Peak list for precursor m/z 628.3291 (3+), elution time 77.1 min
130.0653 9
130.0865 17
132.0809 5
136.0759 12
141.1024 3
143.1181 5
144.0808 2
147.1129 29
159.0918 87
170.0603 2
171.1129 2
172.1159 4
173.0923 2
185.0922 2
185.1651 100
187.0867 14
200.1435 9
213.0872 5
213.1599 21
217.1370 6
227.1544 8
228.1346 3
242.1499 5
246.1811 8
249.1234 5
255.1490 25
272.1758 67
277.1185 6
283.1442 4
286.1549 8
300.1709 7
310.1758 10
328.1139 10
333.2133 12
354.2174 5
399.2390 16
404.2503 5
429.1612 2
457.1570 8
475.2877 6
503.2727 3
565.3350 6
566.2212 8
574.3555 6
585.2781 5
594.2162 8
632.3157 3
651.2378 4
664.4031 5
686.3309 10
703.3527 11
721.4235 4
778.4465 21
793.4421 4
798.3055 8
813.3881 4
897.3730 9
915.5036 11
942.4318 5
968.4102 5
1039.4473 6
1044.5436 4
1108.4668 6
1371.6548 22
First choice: LVWIPDDEHGFVAASVK
Probability: 99%
Modified residues: none
Molecular formula: C88H131N21O25
Precursor error: +1.6 ppm
Matched intensity: 69%
Cleavages seen: 13 of 16
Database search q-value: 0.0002
Neutral mass: 1881.965 Da
Order taken from the database: L1-V2, P5-D7
What each peak is:
| m/z | ion |
|---|---|
| 130.0865 | y1-NH3 |
| 143.1181 | int(VA-CO) |
| 147.1129 | y1 |
| 159.0918 | immonium W |
| 171.1129 | int(VA) |
| 185.0922 | int(PD-CO) |
| 185.1651 | a2 |
| 213.0872 | int(PD) |
| 213.1599 | b2 |
| 242.1499 | int(VAA) |
| 246.1811 | y2 |
| 272.1758 | int(WI-CO) |
| 286.1549 | int(VW) |
| 300.1709 | int(WI) |
| 328.1139 | int(PDD) |
| 333.2133 | y3 |
| 399.2390 | b3 |
| 404.2503 | y4 |
| 457.1570 | int(PDDE) |
| 475.2877 | y5 |
| 574.3555 | y6 |
| 594.2162 | int(PDDEH) |
| 651.2378 | int(PDDEHG) |
| 686.3309 | y13++ |
| 721.4235 | y7 |
| 778.4465 | y8 |
| 915.5036 | y9 |
| 1044.5436 | y10 |
| 1371.6548 | y13 |

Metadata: Proteins were cut into peptides with trypsin. Run on Q Exactive.